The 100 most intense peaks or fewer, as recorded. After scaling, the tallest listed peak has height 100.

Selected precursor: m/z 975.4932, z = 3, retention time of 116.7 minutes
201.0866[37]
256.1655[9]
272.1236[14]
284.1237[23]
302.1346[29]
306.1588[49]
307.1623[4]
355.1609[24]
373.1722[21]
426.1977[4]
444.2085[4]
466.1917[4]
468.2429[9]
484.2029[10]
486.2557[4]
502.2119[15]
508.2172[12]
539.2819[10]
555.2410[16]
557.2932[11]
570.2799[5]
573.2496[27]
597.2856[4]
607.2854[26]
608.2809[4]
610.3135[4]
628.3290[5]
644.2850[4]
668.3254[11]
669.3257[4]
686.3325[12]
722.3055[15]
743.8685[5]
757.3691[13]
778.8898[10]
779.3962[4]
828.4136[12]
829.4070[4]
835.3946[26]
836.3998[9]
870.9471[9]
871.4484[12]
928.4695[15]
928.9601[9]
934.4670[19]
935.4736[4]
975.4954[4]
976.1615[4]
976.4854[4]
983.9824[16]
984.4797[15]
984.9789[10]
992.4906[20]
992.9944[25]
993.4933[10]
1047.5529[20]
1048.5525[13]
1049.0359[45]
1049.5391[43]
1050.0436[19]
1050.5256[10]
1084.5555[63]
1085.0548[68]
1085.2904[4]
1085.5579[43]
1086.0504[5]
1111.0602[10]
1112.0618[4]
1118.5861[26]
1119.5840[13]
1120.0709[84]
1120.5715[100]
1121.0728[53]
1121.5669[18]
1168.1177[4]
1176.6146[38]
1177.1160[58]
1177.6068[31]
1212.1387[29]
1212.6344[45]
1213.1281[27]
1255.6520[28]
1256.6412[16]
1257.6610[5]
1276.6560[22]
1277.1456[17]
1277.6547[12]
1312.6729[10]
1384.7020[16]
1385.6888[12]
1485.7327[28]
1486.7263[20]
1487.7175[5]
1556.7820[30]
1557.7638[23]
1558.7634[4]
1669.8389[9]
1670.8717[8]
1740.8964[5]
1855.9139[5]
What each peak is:
mz,ion
306.16,y2+
508.22,y4+
607.29,y5+
722.31,y6+
835.39,y7+
934.47,y8+
1047.55,y9+
1118.59,y10+
1255.65,y11+
628.33,y11++
1384.70,y12+
1485.73,y13+
1556.78,y14+
778.89,y14++
1740.90,y16+
870.95,y16++
1855.91,y17+
928.47,y17++
992.49,y18++
1049.04,y19++
1084.56,y20++
1120.07,y21++
1176.61,y22++
1212.14,y23++
1276.66,y24++
201.09,b2+
302.13,b3+
373.17,b4+
502.21,b5+
573.25,b6+
686.33,b7+
757.37,b8+
828.41,b9+
1669.84,b17+
983.98,y18-NH3++
1111.06,y21-H2O++
1168.12,y22-NH3++
284.12,b3-H2O+
355.16,b4-H2O+
484.20,b5-H2O+
555.24,b6-H2O+
668.33,b7-H2O+
975.50,parent+++
256.17,int ALA
272.12,int AEA
307.16,y2+ 13C
669.33,b7-H2O+ 13C
779.40,y14++ 13C
836.40,y7+ 13C
871.45,y16++ 13C
935.47,y8+ 13C
984.48,y18-NH3++ 13C
984.98,y18-NH3++ 13C2
992.99,y18++ 13C
993.49,y18++ 13C2
1048.55,y9+ 13C
1049.54,y19++ 13C
1050.04,y19++ 13C2
1085.05,y20++ 13C
1085.56,y20++ 13C2
1086.05,y20++ 13C3
1119.58,y10+ 13C
1120.57,y21++ 13C
1121.07,y21++ 13C2
1121.57,y21++ 13C3
1177.12,y22++ 13C
1212.63,y23++ 13C
1213.13,y23++ 13C2
1486.73,y13+ 13C
1487.72,y13+ 13C2
ID: AETAEALAALQDALATEHALVLDVSDMR
Probability: 99%
Not ruled out: none found
Elemental formula: C124H206N34O45S
Theoretical neutral mass: 2923.4597 Da
Precursor error: -0.7 ppm
Protein: Sarcosine oxidase, gamma subunit (Pden_0516, A1AZD4)
Residues whose order the peaks leave open: A1-E2, A13-L14, S25-D26, M27-R28

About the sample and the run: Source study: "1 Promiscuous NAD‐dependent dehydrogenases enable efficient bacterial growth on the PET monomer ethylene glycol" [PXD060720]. Biological source: Paracoccus denitrificans SD1. Experimental condition: material: cells. Protein cleavage by trypsin. How were the spectra acquired? On Orbitrap Exploris 480, using HCD.